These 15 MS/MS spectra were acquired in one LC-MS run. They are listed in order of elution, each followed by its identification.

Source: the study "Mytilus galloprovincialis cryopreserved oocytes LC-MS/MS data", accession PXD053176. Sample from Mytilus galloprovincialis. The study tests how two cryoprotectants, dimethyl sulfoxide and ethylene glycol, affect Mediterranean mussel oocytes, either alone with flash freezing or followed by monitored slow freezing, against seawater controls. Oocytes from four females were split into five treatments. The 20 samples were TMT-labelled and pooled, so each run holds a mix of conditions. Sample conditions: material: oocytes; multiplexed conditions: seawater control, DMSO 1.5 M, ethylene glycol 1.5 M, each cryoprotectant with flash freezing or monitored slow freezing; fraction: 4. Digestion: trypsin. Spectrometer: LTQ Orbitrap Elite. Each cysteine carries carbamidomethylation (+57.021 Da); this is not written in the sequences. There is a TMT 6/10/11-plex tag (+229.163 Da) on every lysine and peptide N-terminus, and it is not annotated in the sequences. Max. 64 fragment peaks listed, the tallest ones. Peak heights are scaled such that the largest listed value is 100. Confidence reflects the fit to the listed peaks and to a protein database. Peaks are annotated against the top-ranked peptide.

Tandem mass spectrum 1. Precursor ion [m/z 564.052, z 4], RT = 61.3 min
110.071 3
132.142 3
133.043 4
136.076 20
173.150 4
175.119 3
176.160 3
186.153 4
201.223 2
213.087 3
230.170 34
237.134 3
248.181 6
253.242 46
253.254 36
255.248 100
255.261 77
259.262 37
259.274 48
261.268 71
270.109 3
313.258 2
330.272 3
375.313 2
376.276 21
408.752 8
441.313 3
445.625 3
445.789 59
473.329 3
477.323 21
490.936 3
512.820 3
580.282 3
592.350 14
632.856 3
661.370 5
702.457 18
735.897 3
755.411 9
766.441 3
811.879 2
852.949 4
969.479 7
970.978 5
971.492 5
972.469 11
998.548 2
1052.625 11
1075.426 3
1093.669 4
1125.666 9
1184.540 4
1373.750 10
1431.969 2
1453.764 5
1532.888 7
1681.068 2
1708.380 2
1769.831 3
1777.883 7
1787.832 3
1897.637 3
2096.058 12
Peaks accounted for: y1 +K (376.28), y2 +T (477.32), y3 +D (592.35), y4 +Y (755.41), y6 +GC (972.47), y8 +PD (1184.54), b2 +KD (702.46), b3(2+) +N (408.75), b5-NH3 (1052.63), b7-NH3(2+) (632.86), b8-NH3(2+) (661.37), C(cam) immonium (133.04), Y immonium (136.08), tag ion (230.17)
Hits:
1. KDNPRPDGCYDTK (near certain)
PTMs: only the fixed ones

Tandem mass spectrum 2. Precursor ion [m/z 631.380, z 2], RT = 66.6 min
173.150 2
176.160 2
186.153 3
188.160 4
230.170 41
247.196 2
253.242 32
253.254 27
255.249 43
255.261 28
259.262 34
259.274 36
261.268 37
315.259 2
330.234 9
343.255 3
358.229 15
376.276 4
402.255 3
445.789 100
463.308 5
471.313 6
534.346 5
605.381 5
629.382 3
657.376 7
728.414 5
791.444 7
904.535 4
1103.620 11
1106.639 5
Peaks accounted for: y1 +K (376.28), y2 +S (463.31), y3 +A (534.35), y4 +A (605.38), y6 +GE (791.44), y7 +I (904.54), b1 +Q (358.23), b2 +I (471.31), b4 +GE (657.38), b5 +A (728.41), a1 (330.23), a4 (629.38), tag ion (230.17)
Hits:
1. QIGEAASK (very likely)
PTMs: only the fixed ones

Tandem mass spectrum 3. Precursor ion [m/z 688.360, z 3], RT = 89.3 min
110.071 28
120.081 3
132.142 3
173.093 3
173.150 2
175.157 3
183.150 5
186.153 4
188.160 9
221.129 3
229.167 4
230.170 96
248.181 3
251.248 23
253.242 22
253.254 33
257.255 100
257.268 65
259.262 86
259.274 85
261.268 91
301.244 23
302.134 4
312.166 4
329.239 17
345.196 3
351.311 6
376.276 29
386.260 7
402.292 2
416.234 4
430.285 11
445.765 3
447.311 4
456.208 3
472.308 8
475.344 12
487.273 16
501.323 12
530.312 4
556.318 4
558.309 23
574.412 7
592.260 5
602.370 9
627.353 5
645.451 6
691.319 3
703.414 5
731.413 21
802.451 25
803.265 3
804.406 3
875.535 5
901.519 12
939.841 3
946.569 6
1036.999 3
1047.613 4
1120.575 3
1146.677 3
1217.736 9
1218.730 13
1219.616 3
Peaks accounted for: y5 (556.32), y6 +A (627.35), y10 (1120.58), b1 +D (345.20), b2 +A (416.23), b3 +A (487.27), b4 +A (558.31), y3-NH3 (312.17), a4 (530.31), H immonium (110.07), F immonium (120.08), tag ion (230.17)
Hits:
1. DAAAHTFENLHANIGPR (very likely)
PTMs: only the fixed ones

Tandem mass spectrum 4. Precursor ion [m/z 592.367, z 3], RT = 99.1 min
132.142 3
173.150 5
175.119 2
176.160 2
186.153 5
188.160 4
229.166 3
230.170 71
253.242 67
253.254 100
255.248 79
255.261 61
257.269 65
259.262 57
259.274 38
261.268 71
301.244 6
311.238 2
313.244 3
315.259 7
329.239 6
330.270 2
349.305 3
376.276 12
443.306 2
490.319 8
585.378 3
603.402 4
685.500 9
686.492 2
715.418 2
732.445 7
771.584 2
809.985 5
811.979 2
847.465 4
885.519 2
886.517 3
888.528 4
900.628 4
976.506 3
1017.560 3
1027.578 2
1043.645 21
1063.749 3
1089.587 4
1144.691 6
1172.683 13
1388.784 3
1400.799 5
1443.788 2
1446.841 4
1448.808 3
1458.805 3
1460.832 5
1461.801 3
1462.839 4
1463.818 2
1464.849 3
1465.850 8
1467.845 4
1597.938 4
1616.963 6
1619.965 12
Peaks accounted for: y1 +K (376.28), y2 +N (490.32), y3 +L (603.40), y4 +E (732.45), y5 +D (847.47), y6 +E (976.51), y7 +L (1089.59), y8 +K (1446.84), b1 +V (329.24), b2 +K (686.49), b5 +LED (1043.65), b6 +E (1172.68), y4-NH3 (715.42), a1 (301.24), a3 (771.58), a6 (1144.69), tag ion (230.17)
Hits:
1. VKLEDELNK (very likely)
PTMs: only the fixed ones

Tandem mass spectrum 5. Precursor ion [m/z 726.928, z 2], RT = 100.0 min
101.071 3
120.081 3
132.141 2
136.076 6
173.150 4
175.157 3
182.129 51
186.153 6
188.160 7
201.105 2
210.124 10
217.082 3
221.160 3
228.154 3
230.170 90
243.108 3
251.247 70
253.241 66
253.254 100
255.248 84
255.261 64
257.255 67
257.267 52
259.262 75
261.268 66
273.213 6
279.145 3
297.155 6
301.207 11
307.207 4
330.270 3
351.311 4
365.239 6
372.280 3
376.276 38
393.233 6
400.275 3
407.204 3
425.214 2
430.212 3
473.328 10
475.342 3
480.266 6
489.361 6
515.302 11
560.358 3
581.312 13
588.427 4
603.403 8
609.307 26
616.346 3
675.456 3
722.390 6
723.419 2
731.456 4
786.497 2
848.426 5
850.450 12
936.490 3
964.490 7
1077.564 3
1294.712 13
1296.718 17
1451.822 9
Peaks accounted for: y1 +K (376.28), y2 +I (489.36), y3 +N (603.40), y4 +Q (731.46), b1 +Y (393.23), b2 +S (480.27), b3 +E (609.31), b4 +I (722.39), b5 +Q (850.45), b6 +N (964.49), b7 +I (1077.56), a1 (365.24), a3 (581.31), Q immonium (101.07), Y immonium (136.08), tag ion (230.17)
Hits:
1. YSEIQNIK (very likely)
PTMs: only the fixed ones

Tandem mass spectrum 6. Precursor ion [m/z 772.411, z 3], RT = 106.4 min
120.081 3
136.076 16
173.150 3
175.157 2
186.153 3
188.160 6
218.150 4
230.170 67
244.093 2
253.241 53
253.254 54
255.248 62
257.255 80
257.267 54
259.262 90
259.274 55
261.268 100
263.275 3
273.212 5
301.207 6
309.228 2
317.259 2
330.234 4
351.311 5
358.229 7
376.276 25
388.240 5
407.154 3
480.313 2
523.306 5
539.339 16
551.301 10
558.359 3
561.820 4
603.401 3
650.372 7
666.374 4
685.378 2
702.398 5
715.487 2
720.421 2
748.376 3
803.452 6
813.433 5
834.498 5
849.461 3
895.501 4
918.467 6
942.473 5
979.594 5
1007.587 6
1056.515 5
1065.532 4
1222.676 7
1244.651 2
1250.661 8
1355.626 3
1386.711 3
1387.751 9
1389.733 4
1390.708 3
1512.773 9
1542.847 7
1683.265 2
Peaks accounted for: y1 +K (376.28), y2 +Y (539.34), y3 +Y (702.40), y4 +T (803.45), y5 +D (918.47), y6 +F (1065.53), b1 +Q (358.23), b2 +K (715.49), b4 +YE (1007.59), b6 +NE (1250.66), b8 +FD (1512.77), y3-NH3 (685.38), b8-NH3(2+) (748.38), a1 (330.23), a4 (979.59), a6 (1222.68), F immonium (120.08), Y immonium (136.08), tag ion (230.17)
Hits:
1. QKYENEFDTYYK (very likely)
PTMs: only the fixed ones
Another precursor seems to contribute: ASYVYENIK (2+), giving b2 (388.24), b3 (551.30), y3 (603.40), b4 (650.37), b5 (813.43), b6 (942.47), b7 (1056.52)

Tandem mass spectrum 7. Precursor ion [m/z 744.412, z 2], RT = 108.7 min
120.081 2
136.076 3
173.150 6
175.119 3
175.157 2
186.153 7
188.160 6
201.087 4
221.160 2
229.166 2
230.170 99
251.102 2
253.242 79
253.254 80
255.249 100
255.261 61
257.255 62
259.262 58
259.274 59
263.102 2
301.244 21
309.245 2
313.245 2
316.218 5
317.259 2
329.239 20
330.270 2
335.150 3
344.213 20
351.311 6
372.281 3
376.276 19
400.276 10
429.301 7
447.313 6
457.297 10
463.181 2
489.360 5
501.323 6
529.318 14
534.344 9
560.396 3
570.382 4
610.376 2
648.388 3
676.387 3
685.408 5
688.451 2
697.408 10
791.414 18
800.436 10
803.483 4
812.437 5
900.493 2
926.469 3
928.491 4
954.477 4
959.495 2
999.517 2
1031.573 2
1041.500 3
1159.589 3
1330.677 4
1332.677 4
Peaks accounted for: y1 +K (376.28), y2 +A (447.31), y3 +S (534.34), y4 +Y (697.41), y5 +D (812.44), y8 +AEF (1159.59), b1 +V (329.24), b2 +A (400.28), b3 +E (529.32), b4 +F (676.39), b5 +D (791.41), b6 +Y (954.48), y2-H2O (429.30), a1 (301.24), a2 (372.28), a3 (501.32), a4 (648.39), F immonium (120.08), Y immonium (136.08), tag ion (230.17)
Hits:
1. VAEFDYSAK (near certain)
PTMs: only the fixed ones

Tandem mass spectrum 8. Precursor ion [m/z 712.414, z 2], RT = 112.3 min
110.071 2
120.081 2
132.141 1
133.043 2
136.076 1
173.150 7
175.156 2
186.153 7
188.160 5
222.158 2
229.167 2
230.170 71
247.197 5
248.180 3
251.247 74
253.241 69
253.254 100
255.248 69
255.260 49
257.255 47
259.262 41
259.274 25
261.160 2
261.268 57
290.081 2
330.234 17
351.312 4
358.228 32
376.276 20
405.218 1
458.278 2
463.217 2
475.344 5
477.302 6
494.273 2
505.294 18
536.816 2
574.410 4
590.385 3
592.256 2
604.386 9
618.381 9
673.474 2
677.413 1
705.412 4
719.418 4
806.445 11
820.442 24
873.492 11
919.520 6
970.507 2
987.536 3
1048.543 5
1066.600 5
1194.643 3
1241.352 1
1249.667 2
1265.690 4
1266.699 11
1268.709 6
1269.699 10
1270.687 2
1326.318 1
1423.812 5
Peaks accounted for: y1 +K (376.28), y3 +VE (604.39), y4 +D (719.42), y5 +S (806.45), y7 +FL (1066.60), b1 +Q (358.23), b2 +F (505.29), b3 +L (618.38), b4 +S (705.41), b5 +D (820.44), b7 +VE (1048.54), a1 (330.23), a2 (477.30), a3 (590.39), prec (1423.81), F immonium (120.08), tag ion (230.17)
Hits:
1. QFLSDVEK (very likely)
PTMs: only the fixed ones

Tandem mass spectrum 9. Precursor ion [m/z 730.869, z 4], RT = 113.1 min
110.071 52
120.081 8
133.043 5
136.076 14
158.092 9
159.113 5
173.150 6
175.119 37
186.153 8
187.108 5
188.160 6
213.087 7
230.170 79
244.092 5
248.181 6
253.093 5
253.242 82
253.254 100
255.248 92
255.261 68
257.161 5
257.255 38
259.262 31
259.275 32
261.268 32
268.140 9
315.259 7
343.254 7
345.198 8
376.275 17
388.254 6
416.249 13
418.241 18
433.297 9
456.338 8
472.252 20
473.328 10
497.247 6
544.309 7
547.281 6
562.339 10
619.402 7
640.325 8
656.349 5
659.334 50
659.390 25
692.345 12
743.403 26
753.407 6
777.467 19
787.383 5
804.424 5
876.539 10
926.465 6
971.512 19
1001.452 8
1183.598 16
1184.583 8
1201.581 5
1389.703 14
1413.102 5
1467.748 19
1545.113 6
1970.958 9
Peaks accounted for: y1 +K (376.28), y2 +G (433.30), y3 +E (562.34), y4 +P (659.39), b1 +I (343.25), b2 +L (456.34), b3 +Y (619.40), b5 +TG (777.47), b6 +V (876.54), b10 (1389.70), y10-H2O(2+) (640.33), a1 (315.26), H immonium (110.07), C(cam) immonium (133.04), Y immonium (136.08), tag ion (230.17)
Hits:
1. ILYTGVCHTDAYTLDGHDPEGK (very likely)
PTMs: only the fixed ones

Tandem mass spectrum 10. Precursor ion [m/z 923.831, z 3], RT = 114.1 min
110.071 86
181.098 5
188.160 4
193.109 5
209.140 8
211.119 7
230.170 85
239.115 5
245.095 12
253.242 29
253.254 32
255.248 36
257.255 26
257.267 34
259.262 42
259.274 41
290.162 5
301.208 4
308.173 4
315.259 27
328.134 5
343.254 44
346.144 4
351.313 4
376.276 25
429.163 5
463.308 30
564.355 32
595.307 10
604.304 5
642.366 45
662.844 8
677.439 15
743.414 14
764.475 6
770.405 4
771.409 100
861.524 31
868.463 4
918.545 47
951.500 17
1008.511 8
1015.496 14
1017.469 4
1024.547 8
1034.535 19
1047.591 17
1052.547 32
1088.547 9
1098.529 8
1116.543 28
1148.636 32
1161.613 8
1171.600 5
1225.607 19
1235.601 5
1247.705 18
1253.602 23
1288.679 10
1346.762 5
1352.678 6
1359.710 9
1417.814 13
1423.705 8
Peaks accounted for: y1 +K (376.28), y2 +S (463.31), y3 +T (564.36), y4 +L (677.44), y5 +S (764.48), y6 +P (861.52), y7 +G (918.55), y8 +E (1047.59), y9 +T (1148.64), y10 +V (1247.71), y11 +V (1346.76), y12 +A (1417.81), b1 +L (343.25), b4 +PSD (642.37), b5 +E (771.41), b6 +P (868.46), b7 +M(+15.99) (1015.50), b8 +T (1116.54), b9 +H (1253.60), b10 +V (1352.68), b11 +A (1423.71), b7-CH4SO (951.50), b8-CH4SO (1052.55), b8-H2O (1098.53), b9-H2O (1235.60), b10-CH4SO (1288.68), b11-CH4SO (1359.71), a1 (315.26), a5 (743.41), a8 (1088.55), a9 (1225.61), TH-CO internal (211.12), TH internal (239.12), PM(+15.99) internal (245.10), HVA internal (308.17), PM(+15.99)T-H2O internal (328.13), PM(+15.99)T internal (346.14), PSDE internal (429.16), H immonium (110.07), tag ion (230.17)
Hits:
1. LPSDEPM(+15.99)THVAVVTEGPSLTSK (near certain)
PTMs: oxidation on M7

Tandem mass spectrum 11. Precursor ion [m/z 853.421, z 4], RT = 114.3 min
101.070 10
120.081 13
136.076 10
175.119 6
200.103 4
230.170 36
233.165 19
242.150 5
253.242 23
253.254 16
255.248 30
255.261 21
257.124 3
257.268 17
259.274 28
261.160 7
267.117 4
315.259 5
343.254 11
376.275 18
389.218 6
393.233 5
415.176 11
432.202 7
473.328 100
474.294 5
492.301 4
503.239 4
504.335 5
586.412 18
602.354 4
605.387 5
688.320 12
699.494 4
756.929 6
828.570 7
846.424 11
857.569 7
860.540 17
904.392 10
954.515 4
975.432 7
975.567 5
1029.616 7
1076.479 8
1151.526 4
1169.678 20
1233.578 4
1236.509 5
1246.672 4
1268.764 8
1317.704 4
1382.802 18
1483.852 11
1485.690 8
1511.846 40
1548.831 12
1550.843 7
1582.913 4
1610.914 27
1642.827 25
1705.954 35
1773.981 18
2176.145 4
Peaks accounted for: y1 +R (175.12), y3 +PC (432.20), y4 +A (503.24), y6 +GQ (688.32), y8 +SE (904.39), y9 +A (975.43), y10 +T (1076.48), y11 +C (1236.51), b4 (828.57), b8 (1268.76), b9 +N (1382.80), b10 +E (1511.85), b11 +V (1610.91), b12 +Y (1773.98), y3-NH3 (415.18), a10 (1483.85), a11 (1582.91), GQA internal (257.12), Q immonium (101.07), Y immonium (136.08), tag ion (230.17)
Hits:
1. AGIKPEDVNEVYMGNVCTASEGQAPCR (near certain)
PTMs: only the fixed ones

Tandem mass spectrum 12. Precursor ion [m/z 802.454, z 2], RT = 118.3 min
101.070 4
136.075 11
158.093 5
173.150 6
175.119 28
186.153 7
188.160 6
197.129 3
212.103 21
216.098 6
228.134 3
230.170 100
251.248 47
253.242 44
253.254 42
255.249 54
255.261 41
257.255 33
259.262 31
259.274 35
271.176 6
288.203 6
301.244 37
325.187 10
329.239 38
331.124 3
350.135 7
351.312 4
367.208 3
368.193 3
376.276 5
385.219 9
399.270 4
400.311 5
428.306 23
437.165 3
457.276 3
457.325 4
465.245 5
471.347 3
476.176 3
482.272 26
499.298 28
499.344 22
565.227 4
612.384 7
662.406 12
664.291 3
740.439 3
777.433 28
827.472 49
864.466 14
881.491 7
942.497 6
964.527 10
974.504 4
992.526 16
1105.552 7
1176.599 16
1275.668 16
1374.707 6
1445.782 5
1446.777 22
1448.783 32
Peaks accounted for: y1 +R (175.12), y2 +L (288.20), y4 +PN (499.30), y5 +I (612.38), y6 +Q (740.44), y7 +S (827.47), y8 +D (942.50), y9 +Y (1105.55), y10 +A (1176.60), y11 +V (1275.67), b1 +V (329.24), b2 +V (428.31), b3 +A (499.34), b4 +Y (662.41), b5 +D (777.43), b6 +S (864.47), b7 +Q (992.53), y1-NH3 (158.09), y2-NH3 (271.18), y3-NH3 (385.22), y4-NH3 (482.27), b7-H2O (974.50), a1 (301.24), a2 (400.31), a3 (471.35), a7 (964.53), PN internal (212.10), SQ internal (216.10), NL internal (228.13), IPN internal (325.19), DSQ internal (331.12), AYD internal (350.14), AYDS internal (437.17), Q immonium (101.07), Y immonium (136.08), tag ion (230.17)
Hits:
1. VVAYDSQIPNLR (near certain)
PTMs: only the fixed ones

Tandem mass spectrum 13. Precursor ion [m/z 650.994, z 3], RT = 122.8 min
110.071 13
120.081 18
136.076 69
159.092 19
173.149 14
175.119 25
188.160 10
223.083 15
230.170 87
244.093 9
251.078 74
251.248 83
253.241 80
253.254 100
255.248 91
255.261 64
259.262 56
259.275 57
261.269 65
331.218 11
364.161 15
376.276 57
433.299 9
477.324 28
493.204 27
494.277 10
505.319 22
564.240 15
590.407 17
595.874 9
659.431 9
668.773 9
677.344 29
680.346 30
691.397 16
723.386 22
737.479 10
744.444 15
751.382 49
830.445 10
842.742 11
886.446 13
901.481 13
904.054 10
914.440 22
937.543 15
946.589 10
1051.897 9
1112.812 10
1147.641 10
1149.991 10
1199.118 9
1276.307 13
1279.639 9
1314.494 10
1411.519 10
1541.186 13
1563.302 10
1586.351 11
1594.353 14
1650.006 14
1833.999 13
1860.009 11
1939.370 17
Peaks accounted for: y1 +K (376.28), y2 +E (505.32), y3 +W (691.40), b1 +T (331.22), b2 +Y (494.28), b4 +EG (680.35), b5 +A (751.38), b6 +Y (914.44), a5 (723.39), a6 (886.45), Y immonium (136.08), W immonium (159.09), tag ion (230.17)
Hits:
1. TYEGAYMTNWEK (near certain)
PTMs: only the fixed ones

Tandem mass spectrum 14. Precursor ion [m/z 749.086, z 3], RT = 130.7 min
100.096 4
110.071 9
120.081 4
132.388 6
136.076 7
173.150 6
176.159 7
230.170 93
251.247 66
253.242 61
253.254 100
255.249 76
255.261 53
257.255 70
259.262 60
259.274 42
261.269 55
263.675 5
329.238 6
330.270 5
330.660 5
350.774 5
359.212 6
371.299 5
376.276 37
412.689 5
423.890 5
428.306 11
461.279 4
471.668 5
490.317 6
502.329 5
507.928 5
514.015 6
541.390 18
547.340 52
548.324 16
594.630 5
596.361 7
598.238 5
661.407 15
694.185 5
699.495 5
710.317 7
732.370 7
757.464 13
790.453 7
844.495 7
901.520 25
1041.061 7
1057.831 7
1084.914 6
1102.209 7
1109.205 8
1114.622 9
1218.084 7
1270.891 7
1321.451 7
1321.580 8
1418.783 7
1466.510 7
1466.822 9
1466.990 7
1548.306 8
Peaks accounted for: y1 +K (376.28), y3 +GD (548.32), y4 +L (661.41), y5 +E (790.45), b1 +V (329.24), b2 +V (428.31), b3 +L (541.39), b5 +TD (757.46), b6 +S (844.50), b7 +G (901.52), b9 +VN (1114.62), tag ion (230.17)
Hits:
1. VVLTDSGVNVNQELGDK (very likely)
PTMs: only the fixed ones

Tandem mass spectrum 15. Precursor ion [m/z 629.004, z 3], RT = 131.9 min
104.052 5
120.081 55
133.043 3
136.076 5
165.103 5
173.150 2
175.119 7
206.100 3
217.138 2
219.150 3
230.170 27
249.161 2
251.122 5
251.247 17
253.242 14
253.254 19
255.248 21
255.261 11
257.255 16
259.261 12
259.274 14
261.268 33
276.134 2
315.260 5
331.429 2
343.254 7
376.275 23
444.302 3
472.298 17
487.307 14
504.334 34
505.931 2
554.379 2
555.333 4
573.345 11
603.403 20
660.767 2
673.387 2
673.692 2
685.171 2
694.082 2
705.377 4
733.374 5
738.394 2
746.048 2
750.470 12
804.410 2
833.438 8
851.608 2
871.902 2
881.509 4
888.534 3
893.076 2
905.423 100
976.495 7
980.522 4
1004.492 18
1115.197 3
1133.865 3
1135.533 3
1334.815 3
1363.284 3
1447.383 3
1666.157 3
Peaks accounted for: y1 +K (376.28), y2 +Q (504.33), y3 +V (603.40), y4 +F (750.47), y5 +M (881.51), b1 +L (343.25), b2 +E (472.30), b3 +T (573.35), b4 +C (733.37), b6 +GD (905.42), b7 +V (1004.49), b8 +M (1135.53), y2-NH3 (487.31), b3-H2O (555.33), a1 (315.26), a2 (444.30), a4 (705.38), a7 (976.50), M immonium (104.05), F immonium (120.08), C(cam) immonium (133.04), tag ion (230.17)
Hits:
1. LETCGDVMFVQK (near certain)
PTMs: only the fixed ones